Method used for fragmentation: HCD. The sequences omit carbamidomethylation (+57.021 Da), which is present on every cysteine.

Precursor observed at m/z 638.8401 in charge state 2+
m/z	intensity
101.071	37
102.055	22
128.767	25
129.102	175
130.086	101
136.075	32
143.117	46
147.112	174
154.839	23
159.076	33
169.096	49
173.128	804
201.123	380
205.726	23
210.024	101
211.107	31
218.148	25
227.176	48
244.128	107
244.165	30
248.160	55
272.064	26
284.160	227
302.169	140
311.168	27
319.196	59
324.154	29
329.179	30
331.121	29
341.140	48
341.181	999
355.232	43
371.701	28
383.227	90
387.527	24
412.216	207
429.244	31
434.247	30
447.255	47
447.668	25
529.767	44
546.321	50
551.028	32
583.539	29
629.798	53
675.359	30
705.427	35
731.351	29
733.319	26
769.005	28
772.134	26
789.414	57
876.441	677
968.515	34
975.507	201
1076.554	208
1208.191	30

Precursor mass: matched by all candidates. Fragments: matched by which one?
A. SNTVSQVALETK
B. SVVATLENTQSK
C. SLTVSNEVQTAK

Option C, SLTVSNEVQTAK. Number of matched b and y ions: 2 for A, 1 for B and 13 for C.

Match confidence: 0.99
Fragment assignments: 147.112: y1, 218.148: y2, 319.196: y3, 447.255: y4, 546.321: y5, 675.359: y6, 789.414: y7, 876.441: y8, 975.507: y9, 1076.554: y10, 201.123: b2, 302.169: b3, 731.351: b7, 129.102: y1-H2O, 130.086: y1-NH3, 429.244: y4-H2O, 329.179: y6-H2O++, 284.160: b3-H2O, 383.227: b4-H2O, 173.128: a2, 331.121: int(SNE), 101.071: immonium Q, 102.055: immonium E